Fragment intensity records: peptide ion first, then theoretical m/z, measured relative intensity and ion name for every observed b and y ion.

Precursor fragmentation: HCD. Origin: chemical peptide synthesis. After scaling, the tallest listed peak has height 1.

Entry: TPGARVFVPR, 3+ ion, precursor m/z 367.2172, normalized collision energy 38
{175.119, 0.368} = y1
{272.172, 0.226} = y2
{422.761, 0.082} = y7++
{451.272, 1.000} = y8++
{499.798, 0.245} = y9++
{518.309, 0.326} = y4
{617.377, 0.157} = y5

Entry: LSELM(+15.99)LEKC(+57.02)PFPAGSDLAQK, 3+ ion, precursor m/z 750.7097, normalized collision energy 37
{147.113, 0.167} = y1
{201.123, 0.274} = b2
{275.171, 0.190} = y2
{330.166, 0.350} = b3
{346.208, 0.264} = y3
{443.250, 0.097} = b4
{443.735, 0.237} = y9++
{459.293, 0.294} = y4
{574.320, 0.071} = y5
{590.285, 0.148} = b5
{661.352, 0.058} = y6
{703.370, 0.041} = b6
{718.373, 0.369} = y7
{789.410, 0.300} = y8
{832.412, 0.072} = b7
{886.463, 1.000} = y9
{960.507, 0.038} = b8
{1033.531, 0.064} = y10
{1120.538, 0.100} = b9
{1130.584, 0.135} = y11
{1290.615, 0.034} = y12

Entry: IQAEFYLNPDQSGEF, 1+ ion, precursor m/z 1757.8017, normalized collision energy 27
{242.150, 0.022} = b2
{442.230, 0.040} = b4
{567.241, 0.056} = y5
{589.298, 0.052} = b5
{752.361, 0.188} = b6
{779.321, 1.000} = y7
{865.445, 0.110} = b7
{893.364, 0.321} = y8
{979.488, 0.199} = b8
{1006.448, 0.071} = y9
{1169.511, 0.045} = y10
{1316.579, 0.035} = y11
{1319.627, 0.032} = b11
{1406.659, 0.024} = b12